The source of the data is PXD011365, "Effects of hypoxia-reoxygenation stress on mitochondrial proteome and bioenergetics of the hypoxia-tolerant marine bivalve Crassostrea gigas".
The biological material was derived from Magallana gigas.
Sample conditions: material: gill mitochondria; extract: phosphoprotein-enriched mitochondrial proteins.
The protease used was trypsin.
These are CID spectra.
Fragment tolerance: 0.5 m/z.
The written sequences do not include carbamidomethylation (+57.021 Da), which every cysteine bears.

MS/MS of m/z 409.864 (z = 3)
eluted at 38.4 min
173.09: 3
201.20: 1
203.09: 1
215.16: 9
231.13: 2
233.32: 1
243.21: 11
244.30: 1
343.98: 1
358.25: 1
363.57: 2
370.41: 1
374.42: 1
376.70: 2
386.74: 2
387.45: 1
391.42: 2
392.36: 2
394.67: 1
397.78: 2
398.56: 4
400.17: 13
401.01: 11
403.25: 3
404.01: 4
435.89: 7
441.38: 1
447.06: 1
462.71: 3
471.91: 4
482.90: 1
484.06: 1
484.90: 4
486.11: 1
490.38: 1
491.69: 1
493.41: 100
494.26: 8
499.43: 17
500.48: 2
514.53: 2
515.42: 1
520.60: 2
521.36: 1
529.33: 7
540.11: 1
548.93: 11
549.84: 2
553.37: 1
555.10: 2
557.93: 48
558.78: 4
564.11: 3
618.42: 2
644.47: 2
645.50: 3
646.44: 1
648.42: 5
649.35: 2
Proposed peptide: IEDALMNHER
Match confidence: almost certain, 99%
Calculated monoisotopic mass: 1226.5714 Da; Intensity explained: 60%; Cleavages seen: 5 of 9; Measured neutral mass: 1226.570 Da
Fragment ions:
493.41 y8++
557.93 y9++
400.17 y6++
548.93 y9-H2O++
243.21 b2+
215.16 a2+
435.89 y7++
462.71 b8++